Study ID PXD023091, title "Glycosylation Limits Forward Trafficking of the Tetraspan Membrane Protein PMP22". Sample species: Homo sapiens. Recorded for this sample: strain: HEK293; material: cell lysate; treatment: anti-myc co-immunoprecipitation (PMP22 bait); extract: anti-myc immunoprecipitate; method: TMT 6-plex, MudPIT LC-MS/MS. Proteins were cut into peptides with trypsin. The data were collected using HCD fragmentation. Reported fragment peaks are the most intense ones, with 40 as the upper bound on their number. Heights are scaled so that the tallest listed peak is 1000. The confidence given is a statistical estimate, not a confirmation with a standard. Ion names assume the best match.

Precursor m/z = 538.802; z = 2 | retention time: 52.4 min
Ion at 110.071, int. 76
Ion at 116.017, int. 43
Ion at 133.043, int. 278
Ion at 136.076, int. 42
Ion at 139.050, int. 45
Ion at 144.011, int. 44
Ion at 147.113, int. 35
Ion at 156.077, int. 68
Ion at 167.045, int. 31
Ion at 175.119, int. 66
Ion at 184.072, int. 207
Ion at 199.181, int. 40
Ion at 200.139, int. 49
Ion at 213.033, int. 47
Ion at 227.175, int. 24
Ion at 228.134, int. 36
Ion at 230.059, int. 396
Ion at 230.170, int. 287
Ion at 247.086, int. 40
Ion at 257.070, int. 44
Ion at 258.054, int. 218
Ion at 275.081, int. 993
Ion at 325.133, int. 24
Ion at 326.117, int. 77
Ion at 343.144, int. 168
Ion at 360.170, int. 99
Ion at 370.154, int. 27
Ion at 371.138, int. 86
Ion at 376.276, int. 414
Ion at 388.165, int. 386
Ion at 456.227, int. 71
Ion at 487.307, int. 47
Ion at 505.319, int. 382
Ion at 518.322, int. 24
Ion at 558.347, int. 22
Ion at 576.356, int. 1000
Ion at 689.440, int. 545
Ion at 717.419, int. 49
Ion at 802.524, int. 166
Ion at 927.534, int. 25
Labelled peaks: 133.043 -> a1 | 199.181 -> LL-CO internal | 200.139 -> NL-CO internal | 227.175 -> LL internal | 228.134 -> NL internal | 230.170 -> cleaved tag | 247.086 -> a2 | 257.070 -> b2-H2O | 258.054 -> b2-NH3 | 275.081 -> b2 | 360.170 -> a3 | 370.154 -> b3-H2O | 371.138 -> b3-NH3 | 376.276 -> y1 | 388.165 -> b3 | 487.307 -> y2-H2O | 505.319 -> y2 | 558.347 -> y3-H2O | 576.356 -> y3 | 689.440 -> y4 | 802.524 -> y5
Likeliest peptide: C(+57.02)NLLAEK(+229.16)
Assignment confidence: 99%
Next best: none
Modified residues: carbamidomethylation on C1 and a TMT 6/10/11-plex tag on K7 | Chemical formula: C43[13C]4H82N11[15N]O14S | Explained intensity: 77% | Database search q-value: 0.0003